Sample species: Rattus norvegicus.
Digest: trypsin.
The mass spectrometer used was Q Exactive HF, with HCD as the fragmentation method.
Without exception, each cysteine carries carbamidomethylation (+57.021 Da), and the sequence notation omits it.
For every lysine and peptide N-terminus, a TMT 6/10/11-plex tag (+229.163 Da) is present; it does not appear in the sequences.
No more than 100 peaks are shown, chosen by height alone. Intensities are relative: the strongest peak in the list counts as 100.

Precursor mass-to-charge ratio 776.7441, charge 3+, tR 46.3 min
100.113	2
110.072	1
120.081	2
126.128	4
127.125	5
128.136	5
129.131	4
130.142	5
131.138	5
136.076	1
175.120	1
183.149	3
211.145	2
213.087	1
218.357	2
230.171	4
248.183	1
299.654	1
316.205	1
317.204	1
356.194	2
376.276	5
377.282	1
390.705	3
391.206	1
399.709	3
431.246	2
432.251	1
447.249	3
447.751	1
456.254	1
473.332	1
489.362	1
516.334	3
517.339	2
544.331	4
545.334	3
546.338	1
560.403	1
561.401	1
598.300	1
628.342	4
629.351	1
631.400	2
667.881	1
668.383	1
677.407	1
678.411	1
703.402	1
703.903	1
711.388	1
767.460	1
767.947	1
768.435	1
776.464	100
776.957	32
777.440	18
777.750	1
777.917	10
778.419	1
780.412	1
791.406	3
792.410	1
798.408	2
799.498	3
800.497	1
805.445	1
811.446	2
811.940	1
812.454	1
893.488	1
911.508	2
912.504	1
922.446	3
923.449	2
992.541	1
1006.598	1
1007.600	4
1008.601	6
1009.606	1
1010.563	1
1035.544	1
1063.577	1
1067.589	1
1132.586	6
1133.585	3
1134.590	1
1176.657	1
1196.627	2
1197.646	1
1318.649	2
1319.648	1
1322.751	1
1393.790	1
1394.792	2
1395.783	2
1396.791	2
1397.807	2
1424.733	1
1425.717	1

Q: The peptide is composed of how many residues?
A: 18 amino acid residues.

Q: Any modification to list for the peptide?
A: Modifications to report: none.

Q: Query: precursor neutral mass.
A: Subtract 1.00728 from the m/z and multiply the result by 3: 2327.210 Da.

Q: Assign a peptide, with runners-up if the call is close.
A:
1. HCALSLVGEPIMYPEINR 0.99

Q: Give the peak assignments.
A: immonium H 110.072, tag reporter 126.128, tag reporter 127.125, tag reporter 128.136, tag reporter 129.131, tag reporter 130.142, tag reporter 131.138, immonium Y 136.076, y(1)+ 175.120, tag ion 230.171, b(3)++ 299.654, b(4)++ 356.194, b(5)-H2O++ 390.705, b(5)-H2O++ iso1 391.206, b(5)++ 399.709, b(6)-H2O++ 447.249, b(6)-H2O++ iso1 447.751, b(6)++ 456.254, b(3)+ 598.300, y(5)+ 628.342, y(5)+ iso1 629.351, b(4)+ 711.388, b(5)-H2O+ 780.412, y(6)+ 791.406, y(6)+ iso1 792.410, b(5)+ 798.408, b(6)-H2O+ 893.488, b(6)+ 911.508, b(6)+ iso1 912.504, y(7)+ 922.446, y(7)+ iso1 923.449, b(7)-H2O+ 992.541, b(7)+ 1010.563, y(8)+ 1035.544, b(8)+ 1067.589, y(9)+ 1132.586, y(9)+ iso1 1133.585, y(9)+ iso2 1134.590, b(9)+ 1196.627, y(11)+ 1318.649, y(11)+ iso1 1319.648

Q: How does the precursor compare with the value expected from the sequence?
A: The computed m/z is 776.7396; the error is therefore +5.8 ppm.

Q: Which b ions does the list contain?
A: b3, b4, b5, b6, b7, b8 and b9.

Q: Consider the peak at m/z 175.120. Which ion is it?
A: The signal at m/z 175.120 is annotated y(1)+: the last residue (R), charge 1+.

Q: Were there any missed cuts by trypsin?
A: No missed cleavages.